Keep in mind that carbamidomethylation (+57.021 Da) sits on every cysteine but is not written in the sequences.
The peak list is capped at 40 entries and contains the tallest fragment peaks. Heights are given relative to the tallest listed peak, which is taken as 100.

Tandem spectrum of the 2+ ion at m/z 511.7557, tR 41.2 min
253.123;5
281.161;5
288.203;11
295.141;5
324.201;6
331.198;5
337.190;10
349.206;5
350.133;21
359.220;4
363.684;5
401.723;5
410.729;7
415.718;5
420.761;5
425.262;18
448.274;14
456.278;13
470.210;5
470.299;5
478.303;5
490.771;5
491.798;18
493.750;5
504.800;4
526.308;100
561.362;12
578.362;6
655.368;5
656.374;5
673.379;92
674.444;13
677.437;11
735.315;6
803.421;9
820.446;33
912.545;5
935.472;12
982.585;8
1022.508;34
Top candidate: SDFFTHIR - 0.99
Elemental formula: C47H67N13O13 | Error: -1.3 ppm | Intensity explained: 67% | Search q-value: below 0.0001 | From protein: Magnesium transport protein CorA (corA, A0A1M5M5I4) | Position in protein: 145-152 | Measured neutral mass: 1021.497 Da
Fragment ions:
  288.203 y2
  425.262 y3
  526.308 y4
  673.379 y5
  337.190 y5++
  820.446 y6
  410.729 y6++
  935.472 y7
  350.133 b3
  735.315 b6
  655.368 y5-H2O
  803.421 y6-NH3
  401.723 y6-H2O++
  1022.508 parent

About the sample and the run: The specimen is from Flavobacterium johnsoniae. Experimental condition: medium: CYE medium. Proteins were cut into peptides with trypsin. Instrument used: timsTOF Pro.